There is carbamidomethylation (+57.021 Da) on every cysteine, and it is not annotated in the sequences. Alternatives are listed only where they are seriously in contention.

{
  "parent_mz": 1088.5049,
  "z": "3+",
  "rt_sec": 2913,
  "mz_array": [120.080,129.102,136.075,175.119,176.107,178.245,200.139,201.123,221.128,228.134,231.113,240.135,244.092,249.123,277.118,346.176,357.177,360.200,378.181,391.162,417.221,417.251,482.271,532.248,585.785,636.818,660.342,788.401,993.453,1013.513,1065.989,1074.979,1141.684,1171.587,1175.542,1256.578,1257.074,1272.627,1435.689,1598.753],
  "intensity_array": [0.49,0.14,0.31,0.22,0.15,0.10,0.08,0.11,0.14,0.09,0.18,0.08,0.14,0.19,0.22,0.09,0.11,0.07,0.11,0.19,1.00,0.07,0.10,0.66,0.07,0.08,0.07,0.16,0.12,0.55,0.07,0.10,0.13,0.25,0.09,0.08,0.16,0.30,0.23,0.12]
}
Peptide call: FTFENLYSLYGDNTYYTGTPQQKN[+0.9840]GNAR
Match probability: 98%
Monoisotopic mass: 3262.4843 Da | Share of listed intensity explained: 87% | Cleavages seen: 15 of 27 | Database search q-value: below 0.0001 | Taxon: Prevotella intermedia | Observed mass: 3262.493 Da
Matched peaks: imm. F 120.080; imm. Y 136.075; y(1) 175.119; internal NL-CO 200.139; internal SL 201.123; a(2) 221.128; internal NL 228.134; b(2)-H2O 231.113; internal EN 244.092; b(2) 249.123; internal FE 277.118; internal ENL 357.177; y(3) 360.200; b(3)-H2O 378.181; internal FEN 391.162; y(4) 417.221; internal PQQK 482.271; y(5) 532.248; y(12)++ 636.818; y(6) 660.342; y(7) 788.401; y(18)++ 993.453; y(9) 1013.513; y(19)++ 1074.979; y(11) 1171.587; y(22)++ 1256.578; y(22)++ M+1 1257.074; y(12) 1272.627; y(13) 1435.689; y(14) 1598.753

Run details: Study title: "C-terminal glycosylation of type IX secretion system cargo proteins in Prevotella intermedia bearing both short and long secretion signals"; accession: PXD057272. The material is from Prevotella intermedia ATCC 25611 = DSM 20706. Sample details: strain: ATCC 25611; medium: brain-heart infusion and tryptic soy broth with hemin, vitamin K and cysteine; time: 24 h growth. Digestion protease: trypsin. The mass spectrometer used for acquisition was Orbitrap Fusion Lumos.